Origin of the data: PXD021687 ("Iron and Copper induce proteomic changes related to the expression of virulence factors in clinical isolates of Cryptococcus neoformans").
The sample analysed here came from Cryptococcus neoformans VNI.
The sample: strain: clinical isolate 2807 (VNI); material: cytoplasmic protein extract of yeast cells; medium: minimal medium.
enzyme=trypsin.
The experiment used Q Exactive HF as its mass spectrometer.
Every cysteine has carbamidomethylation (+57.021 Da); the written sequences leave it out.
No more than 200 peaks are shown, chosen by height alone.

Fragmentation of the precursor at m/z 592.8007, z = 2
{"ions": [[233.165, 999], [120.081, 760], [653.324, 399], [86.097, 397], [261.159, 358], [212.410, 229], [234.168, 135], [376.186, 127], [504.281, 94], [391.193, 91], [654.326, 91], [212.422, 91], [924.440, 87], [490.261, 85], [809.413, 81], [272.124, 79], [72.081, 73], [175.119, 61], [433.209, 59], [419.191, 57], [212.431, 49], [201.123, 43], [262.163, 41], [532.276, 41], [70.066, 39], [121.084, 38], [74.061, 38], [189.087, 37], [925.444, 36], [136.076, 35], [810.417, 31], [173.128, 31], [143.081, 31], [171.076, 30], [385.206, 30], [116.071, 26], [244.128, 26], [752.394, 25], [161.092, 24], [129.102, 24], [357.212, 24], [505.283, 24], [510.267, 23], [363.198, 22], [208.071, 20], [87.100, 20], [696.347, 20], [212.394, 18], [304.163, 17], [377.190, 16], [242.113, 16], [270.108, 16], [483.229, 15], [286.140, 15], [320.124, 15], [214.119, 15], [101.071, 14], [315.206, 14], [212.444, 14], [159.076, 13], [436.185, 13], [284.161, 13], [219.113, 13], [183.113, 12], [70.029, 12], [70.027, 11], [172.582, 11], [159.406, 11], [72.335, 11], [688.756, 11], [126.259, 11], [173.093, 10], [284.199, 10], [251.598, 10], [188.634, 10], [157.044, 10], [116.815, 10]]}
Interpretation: FLDGVYVSER, secure, 99%
Mass error: -0.4 ppm | Bond coverage: 8 of 9 | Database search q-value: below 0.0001 | From protein: Large subunit ribosomal protein L9e (CNAG_00034, J9VDR3) | Protein's organism: Cryptococcus neoformans | Measured neutral mass: 1183.587 Da
Peak identities: 72.08 V immonium, 86.10 L/I immonium, 87.10 L/I immonium iso1, 120.08 F immonium, 121.08 F immonium iso1, 136.08 Y immonium, 175.12 y1+, 233.17 a2+, 234.17 a2+ iso1, 261.16 b2+, 262.16 b2+ iso1, 272.12 int(DGV), 286.14 int(LDG), 304.16 y2+, 376.19 b3+, 377.19 b3+ iso1, 385.21 int(LDGV), 391.19 y3+, 433.21 b4+, 490.26 y4+, 504.28 a5+, 505.28 a5+ iso1, 532.28 b5+, 653.32 y5+, 654.33 y5+ iso1, 752.39 y6+, 809.41 y7+, 810.42 y7+ iso1, 924.44 y8+, 925.44 y8+ iso1